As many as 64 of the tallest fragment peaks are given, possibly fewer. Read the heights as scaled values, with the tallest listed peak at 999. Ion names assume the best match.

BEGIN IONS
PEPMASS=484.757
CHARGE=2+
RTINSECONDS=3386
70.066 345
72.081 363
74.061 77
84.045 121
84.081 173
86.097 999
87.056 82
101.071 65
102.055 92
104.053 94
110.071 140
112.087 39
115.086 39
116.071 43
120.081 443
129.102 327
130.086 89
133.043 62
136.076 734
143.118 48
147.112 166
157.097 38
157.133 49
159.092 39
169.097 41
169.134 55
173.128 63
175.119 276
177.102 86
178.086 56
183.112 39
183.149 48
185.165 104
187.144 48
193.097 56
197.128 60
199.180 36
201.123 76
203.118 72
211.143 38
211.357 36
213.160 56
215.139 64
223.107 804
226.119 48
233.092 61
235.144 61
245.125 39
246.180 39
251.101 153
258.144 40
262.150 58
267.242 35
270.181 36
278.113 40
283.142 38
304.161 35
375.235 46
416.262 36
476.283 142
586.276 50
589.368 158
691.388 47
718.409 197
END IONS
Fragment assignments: 175.119 is y1; 262.150 is y2; 375.235 is y3; 476.283 is y4; 589.368 is y5; 718.409 is y6; 251.101 is b2; 245.125 is y2-NH3; 233.092 is b2-H2O; 223.107 is a2; 173.128 is internal LS-CO; 183.112 is internal LS-H2O; 187.144 is internal LT-CO; 197.128 is internal LT-H2O; 201.123 is internal LS; 215.139 is internal LT; 74.061 is immonium T; 84.045 is immonium E-H2O; 86.097 is immonium L/I; 102.055 is immonium E; 112.087 is immonium R-NH3; 136.076 is immonium Y
Peptide candidates:
  SYELTLSR 0.99
PTMs: none
Formula: C42H69N11O15
Theoretical neutral mass: 967.4975 Da
Intensity explained: 53%
Bond coverage: 6 of 7
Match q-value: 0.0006
Residues the ladder does not order: S1-Y2

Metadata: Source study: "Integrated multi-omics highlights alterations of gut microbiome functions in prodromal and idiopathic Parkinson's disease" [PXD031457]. Sample details: organism: human gut metagenome; material: feces. Proteolytic enzyme: trypsin. Spectra were acquired on Q Exactive HF.